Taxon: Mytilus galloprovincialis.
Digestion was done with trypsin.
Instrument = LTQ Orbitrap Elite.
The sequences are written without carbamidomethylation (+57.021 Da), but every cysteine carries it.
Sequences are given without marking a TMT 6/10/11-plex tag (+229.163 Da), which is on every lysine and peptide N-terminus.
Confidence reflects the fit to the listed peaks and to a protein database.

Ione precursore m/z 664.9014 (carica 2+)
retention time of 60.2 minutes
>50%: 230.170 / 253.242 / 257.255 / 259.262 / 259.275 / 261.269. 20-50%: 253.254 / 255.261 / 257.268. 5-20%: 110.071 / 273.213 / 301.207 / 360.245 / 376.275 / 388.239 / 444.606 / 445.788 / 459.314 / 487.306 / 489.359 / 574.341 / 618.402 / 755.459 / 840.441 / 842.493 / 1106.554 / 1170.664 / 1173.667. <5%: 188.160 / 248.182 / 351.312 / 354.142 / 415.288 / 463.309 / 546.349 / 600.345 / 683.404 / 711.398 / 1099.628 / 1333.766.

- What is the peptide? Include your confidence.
  ASVSHELK, probability 99%

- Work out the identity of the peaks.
  110.071 (Imm-H), 230.170 (intact tag), 273.213 (a(1)), 301.207 (b(1)), 360.245 (a(2)), 376.275 (y(1)), 388.239 (b(2)), 459.314 (a(3)), 487.306 (b(3)), 489.359 (y(2)), 574.341 (b(4)), 618.402 (y(3)), 683.404 (a(5)), 711.398 (b(5)), 755.459 (y(4)), 840.441 (b(6)), 842.493 (y(5))

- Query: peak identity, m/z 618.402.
  m/z 618.402, ion y(3), the last 3 residues (ELK), charge 1+.

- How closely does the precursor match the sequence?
  Theoretical m/z = 664.9005, thus error = +1.3 ppm.